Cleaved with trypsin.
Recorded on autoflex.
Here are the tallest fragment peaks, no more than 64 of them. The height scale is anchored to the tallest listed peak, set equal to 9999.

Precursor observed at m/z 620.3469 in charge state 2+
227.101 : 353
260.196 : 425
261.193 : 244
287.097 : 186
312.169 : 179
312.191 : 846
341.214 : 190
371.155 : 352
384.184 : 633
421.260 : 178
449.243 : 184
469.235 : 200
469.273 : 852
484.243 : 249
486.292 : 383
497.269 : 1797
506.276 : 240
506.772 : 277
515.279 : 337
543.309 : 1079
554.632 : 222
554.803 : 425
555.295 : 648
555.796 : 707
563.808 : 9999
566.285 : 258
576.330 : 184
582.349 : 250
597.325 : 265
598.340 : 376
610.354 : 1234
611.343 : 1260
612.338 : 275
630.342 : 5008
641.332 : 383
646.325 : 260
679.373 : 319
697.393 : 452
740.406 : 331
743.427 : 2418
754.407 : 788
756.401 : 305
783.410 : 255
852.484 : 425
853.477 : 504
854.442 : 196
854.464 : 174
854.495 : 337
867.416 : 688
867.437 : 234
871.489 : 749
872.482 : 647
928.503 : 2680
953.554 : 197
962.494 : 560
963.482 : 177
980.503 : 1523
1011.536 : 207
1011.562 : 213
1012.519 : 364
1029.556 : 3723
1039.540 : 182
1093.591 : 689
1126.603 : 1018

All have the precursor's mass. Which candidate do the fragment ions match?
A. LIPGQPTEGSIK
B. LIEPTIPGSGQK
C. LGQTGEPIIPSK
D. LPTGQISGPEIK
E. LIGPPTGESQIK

Answer: D, LPTGQISGPEIK. Matched ions (b and y): 5 for A, 3 for B, 3 for C, 18 for D and 5 for E.

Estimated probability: 0.99
Peak annotations:
mz,ion
227.101,internal-PE
260.196,y2
312.191,b3
371.155,internal-SGPE
384.184,internal-PTGQ
469.273,a5
486.292,y4
497.269,b5
506.276,y10-H2O^2+
506.772,y10-NH3^2+
515.279,y10^2+
543.309,y5
554.803,y11-H2O^2+
555.295,y11-NH3^2+
555.796,y11-NH3^2+ 13C
563.808,y11^2+
610.354,b6
611.343,precursor-H2O^2+
612.338,y6-H2O
630.342,y6
679.373,b7-H2O
697.393,b7
743.427,y7
754.407,b8
853.477,y8-H2O
854.464,y8-NH3
871.489,y8
928.503,y9
962.494,b10-H2O
963.482,b10-NH3
980.503,b10
1011.536,y10-H2O
1012.519,y10-NH3
1029.556,y10
1093.591,b11
1126.603,y11